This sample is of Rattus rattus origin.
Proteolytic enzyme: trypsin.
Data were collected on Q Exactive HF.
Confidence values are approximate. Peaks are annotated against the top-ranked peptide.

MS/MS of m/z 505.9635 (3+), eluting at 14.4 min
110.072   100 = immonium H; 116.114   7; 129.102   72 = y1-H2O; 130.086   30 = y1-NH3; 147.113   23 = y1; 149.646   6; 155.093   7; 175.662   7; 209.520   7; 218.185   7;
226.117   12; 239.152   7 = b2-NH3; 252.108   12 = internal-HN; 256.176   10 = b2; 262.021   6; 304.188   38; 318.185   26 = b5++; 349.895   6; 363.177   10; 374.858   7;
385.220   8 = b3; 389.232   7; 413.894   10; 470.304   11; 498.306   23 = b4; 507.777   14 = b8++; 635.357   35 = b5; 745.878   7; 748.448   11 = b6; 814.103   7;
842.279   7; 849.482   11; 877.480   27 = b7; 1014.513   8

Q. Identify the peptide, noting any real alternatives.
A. VREIHLEHNKLK 99%

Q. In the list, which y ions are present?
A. y1.

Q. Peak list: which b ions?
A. b2, b3, b4, b5, b6, b7 and b8.

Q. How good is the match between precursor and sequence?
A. The calculated m/z equals 505.9633; accordingly, the error equals +0.3 ppm.